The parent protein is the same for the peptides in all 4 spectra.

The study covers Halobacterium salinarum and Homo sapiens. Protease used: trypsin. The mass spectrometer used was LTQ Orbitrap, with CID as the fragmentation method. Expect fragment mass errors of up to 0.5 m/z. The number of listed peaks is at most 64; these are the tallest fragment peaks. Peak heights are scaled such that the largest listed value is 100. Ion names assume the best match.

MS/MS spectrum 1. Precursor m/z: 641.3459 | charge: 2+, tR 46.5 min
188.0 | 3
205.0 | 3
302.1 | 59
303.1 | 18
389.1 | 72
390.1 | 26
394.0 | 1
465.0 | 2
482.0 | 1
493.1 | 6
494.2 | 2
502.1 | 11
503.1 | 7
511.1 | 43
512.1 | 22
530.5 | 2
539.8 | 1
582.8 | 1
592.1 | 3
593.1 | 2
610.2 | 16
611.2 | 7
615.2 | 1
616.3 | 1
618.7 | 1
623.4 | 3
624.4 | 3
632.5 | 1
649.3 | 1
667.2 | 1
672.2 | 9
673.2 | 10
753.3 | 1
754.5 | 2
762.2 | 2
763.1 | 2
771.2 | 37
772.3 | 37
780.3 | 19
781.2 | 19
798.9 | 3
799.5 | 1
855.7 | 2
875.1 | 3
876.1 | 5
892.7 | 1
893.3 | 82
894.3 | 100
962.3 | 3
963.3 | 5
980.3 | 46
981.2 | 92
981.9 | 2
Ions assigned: b_9 (893.3), y_3 (389.1), y_2 (302.1), b_10 (980.3), b_5 (511.1), y_7 (771.2), y_3 M+1 (390.1), b_8 (780.3), b_6 (610.2), y_4 (502.1), y_6 (672.2), b_6 M+1 (611.2), b_5-H2O (493.1), b_10-NH3 (963.3), b_10-H2O (962.3), y_1 (205.0), y_1-NH3 (188.0), b_6-H2O (592.1), b_7 (667.2), y_5 (615.2)
Interpretation: EPQGVVGIISPW
Chance of being right: 0.99
Runners-up: nothing close

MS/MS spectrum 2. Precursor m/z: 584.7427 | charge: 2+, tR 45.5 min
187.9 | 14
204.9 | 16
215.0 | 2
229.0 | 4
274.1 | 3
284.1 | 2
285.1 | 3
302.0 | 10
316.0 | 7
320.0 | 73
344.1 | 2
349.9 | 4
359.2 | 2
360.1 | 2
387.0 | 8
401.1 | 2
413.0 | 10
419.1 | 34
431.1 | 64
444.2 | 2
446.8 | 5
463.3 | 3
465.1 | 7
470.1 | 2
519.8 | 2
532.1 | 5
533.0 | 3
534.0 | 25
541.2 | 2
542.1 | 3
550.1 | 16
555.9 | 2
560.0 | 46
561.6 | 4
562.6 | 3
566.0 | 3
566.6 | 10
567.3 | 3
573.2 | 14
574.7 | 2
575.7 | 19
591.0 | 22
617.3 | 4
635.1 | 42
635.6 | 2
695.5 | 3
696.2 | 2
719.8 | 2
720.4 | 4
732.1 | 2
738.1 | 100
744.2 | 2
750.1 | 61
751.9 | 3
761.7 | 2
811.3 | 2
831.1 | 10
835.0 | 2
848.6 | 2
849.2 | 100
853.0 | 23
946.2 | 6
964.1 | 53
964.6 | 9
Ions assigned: b_8 (849.2), y_6 (738.1), y_2 (320.0), b_4 (431.1), b_7 (750.1), b_5-H2O (560.0), b_6 (635.1), y_3 (419.1), y_4 (534.0), y_7 (853.0), y_5 (591.0), parent-H2O++ (575.7), a_5 (550.1), y_1 (204.9), y_5-H2O (573.2), y_1-NH3 (187.9), b_4-H2O (413.0), b_8-H2O (831.1), y_2-H2O (302.0), b_3 (316.0), b_9-H2O (946.2), b_7-H2O (732.1)
Interpretation: SDLDFGDVDW
Chance of being right: 0.99
Runners-up: nothing close

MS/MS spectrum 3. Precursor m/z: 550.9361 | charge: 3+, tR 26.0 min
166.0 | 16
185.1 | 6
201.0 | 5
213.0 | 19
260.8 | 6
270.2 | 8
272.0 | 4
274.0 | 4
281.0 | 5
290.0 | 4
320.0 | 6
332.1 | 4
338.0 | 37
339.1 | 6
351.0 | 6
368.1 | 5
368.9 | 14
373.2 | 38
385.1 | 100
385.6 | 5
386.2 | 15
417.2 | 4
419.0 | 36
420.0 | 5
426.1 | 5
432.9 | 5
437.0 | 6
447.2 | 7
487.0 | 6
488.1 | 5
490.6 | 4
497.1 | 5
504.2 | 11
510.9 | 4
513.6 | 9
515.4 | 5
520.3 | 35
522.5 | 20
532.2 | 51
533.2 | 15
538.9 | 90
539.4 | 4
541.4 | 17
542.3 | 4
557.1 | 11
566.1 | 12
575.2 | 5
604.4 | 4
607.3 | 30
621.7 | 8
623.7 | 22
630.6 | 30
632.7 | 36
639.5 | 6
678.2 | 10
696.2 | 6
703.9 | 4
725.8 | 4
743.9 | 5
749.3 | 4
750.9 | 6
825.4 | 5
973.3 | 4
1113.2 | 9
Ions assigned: y_10-H2O++ (538.9), y_3 (373.2), y_12++ (632.7), y_4 (520.3), y_5 (607.3), y_12-H2O++ (623.7), b_11++ (522.5), b_12++ (566.1), b_6 or b_12-H2O++ (557.1), y_6 (678.2), b_11-H2O++ (513.6), b_5-H2O (426.1), b_2 (201.0), y_9++ (497.1), y_7 (749.3), b_10 (973.3), y_14++ (725.8), y_11++ (604.4)
Interpretation: EASVGITDEAASFPTR
Chance of being right: 0.99
Runners-up: nothing close

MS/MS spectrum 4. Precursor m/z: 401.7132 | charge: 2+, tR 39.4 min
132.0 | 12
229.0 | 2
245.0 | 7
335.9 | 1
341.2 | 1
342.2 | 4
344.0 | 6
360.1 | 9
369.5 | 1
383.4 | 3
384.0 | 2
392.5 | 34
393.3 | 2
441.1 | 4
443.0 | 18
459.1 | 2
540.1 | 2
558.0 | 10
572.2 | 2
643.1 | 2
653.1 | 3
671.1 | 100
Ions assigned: b_6 (671.1), parent-H2O++ (392.5), b_4 (443.0), y_1 (132.0), b_5 (558.0), y_3 (360.1), b_3 (344.0), y_3-H2O (342.2), y_4-H2O (441.1), b_6-H2O (653.1), a_6 (643.1)
Interpretation: DEVVDLL
Chance of being right: 0.98
Runners-up: nothing close

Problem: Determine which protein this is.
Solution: Aldehyde dehydrogenase (aldY1, Q9HMJ6, Halobacterium salinarum).

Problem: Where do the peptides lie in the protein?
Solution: SDLDFGDVDW (2-11), DEVVDLL (89-95), EASVGITDEAASFPTR (111-126), EPQGVVGIISPW (146-157).

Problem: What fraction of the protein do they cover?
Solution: 9%, that is 45 of 489 residues.